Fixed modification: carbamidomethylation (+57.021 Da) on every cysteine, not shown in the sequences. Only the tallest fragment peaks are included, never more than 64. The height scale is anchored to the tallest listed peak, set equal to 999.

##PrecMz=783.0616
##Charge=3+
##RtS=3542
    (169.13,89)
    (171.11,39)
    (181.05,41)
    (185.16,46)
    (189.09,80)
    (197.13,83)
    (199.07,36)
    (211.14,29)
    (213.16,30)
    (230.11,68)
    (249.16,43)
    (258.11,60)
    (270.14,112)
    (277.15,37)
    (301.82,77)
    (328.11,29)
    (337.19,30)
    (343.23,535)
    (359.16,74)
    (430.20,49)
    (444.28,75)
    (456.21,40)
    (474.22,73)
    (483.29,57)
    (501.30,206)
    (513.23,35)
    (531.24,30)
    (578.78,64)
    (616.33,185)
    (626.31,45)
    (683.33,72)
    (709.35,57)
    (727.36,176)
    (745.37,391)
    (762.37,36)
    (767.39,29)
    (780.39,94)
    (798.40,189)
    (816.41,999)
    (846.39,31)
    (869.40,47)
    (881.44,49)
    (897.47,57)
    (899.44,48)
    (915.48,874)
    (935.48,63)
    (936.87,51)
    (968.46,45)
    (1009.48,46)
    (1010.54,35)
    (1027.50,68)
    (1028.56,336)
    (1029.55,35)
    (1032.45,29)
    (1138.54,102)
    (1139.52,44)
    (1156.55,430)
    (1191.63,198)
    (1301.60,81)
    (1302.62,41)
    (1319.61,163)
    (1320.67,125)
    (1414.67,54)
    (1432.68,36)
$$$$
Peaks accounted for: 169.13 is internal-PV-CO, 171.11 is internal-VA, 185.16 is internal-LV-CO, 189.09 is b2, 197.13 is internal-PV, 213.16 is internal-LV, 230.11 is internal-TQ, 249.16 is internal-YL-CO, 258.11 is internal-QE, 270.14 is b3-H2O, 277.15 is internal-YL, 343.23 is y3, 359.16 is internal-TQE, 430.20 is internal-ATQE, 444.28 is y4, 456.21 is b5-H2O, 474.22 is b5, 483.29 is y5-H2O, 501.30 is y5, 513.23 is b6-H2O, 531.24 is b6, 616.33 is y6, 626.31 is internal-PVATQE, 709.35 is b8-H2O, 727.36 is b8, 745.37 is y7, 780.39 is b9-H2O, 798.40 is b9, 816.41 is y8, 881.44 is b10-H2O, 897.47 is y9-H2O, 899.44 is b10, 915.48 is y9, 1027.50 is b11, 1028.56 is y10, 1138.54 is b12-H2O, 1139.52 is b12-NH3, 1156.55 is b12, 1191.63 is y11, 1301.60 is b13-H2O, 1319.61 is b13, 1320.67 is y12
Ranked matches:
- TSVGEGPVATQEYLVAEDGTPVK [99%]
Mods: none | Chemical formula: C102H163N25O38 | Monoisotopic mass: 2346.1591 Da | Precursor error: +1.7 ppm | Bonds covered: 16 of 22 | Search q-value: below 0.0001 | Protein match: Diphosphomevalonate decarboxylase (SMACR_03607, A0A8S8ZZ78) | Protein's organism: Sordaria macrospora | Order not fixed by the main ion series: T1-S2, V3-E5, P7-V8, P21-K23

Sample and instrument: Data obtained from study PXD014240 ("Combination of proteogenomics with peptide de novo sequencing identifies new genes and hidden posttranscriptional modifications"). Material from Sordaria macrospora was analysed. Conditions of this sample: strain: R19027 (wild type); genotype: wild type; genome: PRJNA391581; material: mycelium; time: 7 days; medium: BMM liquid medium; method: trypsin digestion, pH 8. Proteolytic enzyme: trypsin.